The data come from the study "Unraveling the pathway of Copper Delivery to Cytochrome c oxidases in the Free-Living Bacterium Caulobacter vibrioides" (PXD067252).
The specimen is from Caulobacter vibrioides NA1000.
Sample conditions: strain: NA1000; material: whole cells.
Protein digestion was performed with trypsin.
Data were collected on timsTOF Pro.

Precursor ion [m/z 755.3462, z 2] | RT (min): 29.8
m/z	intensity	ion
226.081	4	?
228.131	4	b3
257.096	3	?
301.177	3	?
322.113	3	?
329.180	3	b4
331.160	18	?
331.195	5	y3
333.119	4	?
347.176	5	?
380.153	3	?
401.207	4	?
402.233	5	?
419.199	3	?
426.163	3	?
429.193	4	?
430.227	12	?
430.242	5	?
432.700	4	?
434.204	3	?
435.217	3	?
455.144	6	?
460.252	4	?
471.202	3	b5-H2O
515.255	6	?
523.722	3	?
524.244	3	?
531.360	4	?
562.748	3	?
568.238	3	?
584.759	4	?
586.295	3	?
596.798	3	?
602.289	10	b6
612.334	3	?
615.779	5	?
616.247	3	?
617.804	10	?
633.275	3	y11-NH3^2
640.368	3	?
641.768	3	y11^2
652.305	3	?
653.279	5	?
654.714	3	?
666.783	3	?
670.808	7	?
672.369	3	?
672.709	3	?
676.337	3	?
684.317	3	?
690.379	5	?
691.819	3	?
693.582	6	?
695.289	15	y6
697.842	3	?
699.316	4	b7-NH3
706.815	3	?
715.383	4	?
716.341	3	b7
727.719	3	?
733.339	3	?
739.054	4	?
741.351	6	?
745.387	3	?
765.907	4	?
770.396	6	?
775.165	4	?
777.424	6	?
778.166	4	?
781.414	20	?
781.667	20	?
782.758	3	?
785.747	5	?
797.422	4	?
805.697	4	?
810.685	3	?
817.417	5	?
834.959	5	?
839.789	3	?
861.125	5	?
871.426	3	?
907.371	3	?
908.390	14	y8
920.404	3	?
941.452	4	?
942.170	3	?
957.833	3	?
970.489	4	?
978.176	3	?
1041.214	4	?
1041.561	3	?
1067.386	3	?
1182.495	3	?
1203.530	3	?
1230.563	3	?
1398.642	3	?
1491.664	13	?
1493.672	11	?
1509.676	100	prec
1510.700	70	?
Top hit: LGGTC[Carbamidomethyl]LNVGC[Carbamidomethyl]M[Oxidation]PSK
Certainty: 90%
Mods: carbamidomethylation on C5, carbamidomethylation on C10 and oxidation on M11
Molecular formula: C60H104N18O21S3
Theoretical neutral mass: 1508.6786 Da
Matched intensity: 26%
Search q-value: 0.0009
Source protein: Dihydrolipoyl dehydrogenase (CCNA_00346, A0A0H3C3C8)
Species: Caulobacter vibrioides
Precursor neutral mass: 1508.678 Da
Residues the ladder does not order: L1-G3, C5-L6, G9-M11, P12-K14